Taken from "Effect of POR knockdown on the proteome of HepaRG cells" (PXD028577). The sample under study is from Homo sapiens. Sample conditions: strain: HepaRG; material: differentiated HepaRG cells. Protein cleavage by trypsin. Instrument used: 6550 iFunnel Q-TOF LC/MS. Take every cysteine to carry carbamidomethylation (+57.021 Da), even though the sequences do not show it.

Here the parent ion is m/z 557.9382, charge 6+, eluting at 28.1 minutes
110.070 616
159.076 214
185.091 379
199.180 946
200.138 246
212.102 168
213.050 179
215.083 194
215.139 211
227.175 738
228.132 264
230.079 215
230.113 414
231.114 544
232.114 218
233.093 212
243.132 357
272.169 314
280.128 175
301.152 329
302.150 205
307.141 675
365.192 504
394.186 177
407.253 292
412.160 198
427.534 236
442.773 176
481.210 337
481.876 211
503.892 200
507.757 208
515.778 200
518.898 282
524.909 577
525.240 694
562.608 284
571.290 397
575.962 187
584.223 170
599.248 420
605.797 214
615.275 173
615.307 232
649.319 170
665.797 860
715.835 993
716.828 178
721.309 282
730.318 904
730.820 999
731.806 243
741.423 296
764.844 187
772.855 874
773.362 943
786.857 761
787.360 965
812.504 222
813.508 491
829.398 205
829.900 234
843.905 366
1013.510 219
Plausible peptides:
1. LNHPVTHVDQSSDNIIIETLNHEHYECK - 90%
PTMs: only the fixed ones | Molecular formula: C143H220N42O49S | Precursor error: +3.6 ppm | Share of listed intensity explained: 55% | Protein match: Amine oxidase [flavin-containing] A (MAOA, P21397) | Precursor neutral mass: 3341.586 Da
Ion assignments:
ion	m/z
imm(H)	110.070
a2	200.138
b2	228.132
y2	307.141
b3	365.192
y12(3+)	524.909
y12(3+) M+1	525.240
y13(3+)	562.608
b10(2+)	571.290
y4	599.248
b11-H2O(2+)	605.797
y9(2+)	615.275
b12-H2O(2+)	649.319
y10(2+)	665.797
b13(2+)	715.835
y11-H2O(2+)	721.309
y11(2+)	730.318
y11(2+) M+1	730.820
b14(2+)	772.855
b14(2+) M+1	773.362
y12(2+)	786.857
y12(2+) M+1	787.360
b15(2+)	829.398
b15(2+) M+1	829.900
b9	1013.510